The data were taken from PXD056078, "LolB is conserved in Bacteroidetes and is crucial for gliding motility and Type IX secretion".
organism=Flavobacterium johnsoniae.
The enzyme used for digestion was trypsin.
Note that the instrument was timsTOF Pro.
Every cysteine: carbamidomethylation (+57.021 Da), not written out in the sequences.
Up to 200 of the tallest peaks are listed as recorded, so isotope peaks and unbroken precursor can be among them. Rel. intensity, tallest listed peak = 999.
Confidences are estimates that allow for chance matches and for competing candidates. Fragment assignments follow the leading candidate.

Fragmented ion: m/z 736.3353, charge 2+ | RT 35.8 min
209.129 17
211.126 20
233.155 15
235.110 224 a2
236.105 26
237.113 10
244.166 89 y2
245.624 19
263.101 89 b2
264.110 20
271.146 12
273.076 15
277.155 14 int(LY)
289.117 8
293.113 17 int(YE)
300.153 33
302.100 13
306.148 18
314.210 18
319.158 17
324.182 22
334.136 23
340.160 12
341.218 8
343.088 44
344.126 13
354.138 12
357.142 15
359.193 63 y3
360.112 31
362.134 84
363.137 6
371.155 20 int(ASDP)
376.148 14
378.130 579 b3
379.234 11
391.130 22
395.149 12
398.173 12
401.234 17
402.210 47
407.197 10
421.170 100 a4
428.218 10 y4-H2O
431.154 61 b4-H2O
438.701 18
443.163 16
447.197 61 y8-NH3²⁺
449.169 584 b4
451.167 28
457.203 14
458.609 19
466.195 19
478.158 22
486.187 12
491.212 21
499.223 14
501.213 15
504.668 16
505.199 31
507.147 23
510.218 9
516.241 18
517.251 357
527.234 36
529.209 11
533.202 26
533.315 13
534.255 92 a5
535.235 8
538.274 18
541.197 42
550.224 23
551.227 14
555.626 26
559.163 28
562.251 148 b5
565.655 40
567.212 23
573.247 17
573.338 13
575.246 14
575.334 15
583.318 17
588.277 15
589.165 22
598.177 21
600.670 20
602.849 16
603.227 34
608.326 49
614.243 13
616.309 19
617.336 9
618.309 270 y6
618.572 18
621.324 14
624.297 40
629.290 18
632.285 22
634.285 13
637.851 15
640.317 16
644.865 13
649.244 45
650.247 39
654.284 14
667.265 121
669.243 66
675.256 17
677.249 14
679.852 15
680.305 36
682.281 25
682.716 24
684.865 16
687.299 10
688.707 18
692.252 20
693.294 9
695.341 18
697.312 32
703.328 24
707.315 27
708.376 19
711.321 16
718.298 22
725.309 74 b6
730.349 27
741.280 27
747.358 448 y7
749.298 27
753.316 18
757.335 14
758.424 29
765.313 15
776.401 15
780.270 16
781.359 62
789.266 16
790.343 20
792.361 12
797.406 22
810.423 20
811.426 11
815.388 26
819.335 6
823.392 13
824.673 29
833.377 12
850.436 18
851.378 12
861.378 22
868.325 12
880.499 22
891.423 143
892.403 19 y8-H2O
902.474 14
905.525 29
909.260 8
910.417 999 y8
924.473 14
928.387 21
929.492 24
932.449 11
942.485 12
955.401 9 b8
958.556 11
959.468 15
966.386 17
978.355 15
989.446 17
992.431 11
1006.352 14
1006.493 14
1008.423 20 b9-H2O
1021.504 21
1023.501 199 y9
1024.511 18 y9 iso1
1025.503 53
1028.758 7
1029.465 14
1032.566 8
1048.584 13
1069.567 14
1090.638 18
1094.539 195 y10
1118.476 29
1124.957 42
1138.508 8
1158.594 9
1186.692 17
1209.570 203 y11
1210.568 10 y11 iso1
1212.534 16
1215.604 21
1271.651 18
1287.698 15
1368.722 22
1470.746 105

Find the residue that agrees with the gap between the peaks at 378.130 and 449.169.
Observed difference: 71.039. Matching residue: alanine (A). Residue mass: 71.037.

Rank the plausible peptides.
DFDALYETASDPK
Probability: 0.99

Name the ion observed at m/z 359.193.
m/z 359.193 represents y3, namely the last 3 residues (DPK), charge 1+.

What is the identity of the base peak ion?
The peak at m/z 910.417 is assigned to y8, which represents the last 8 residues (YETASDPK), charge 1+.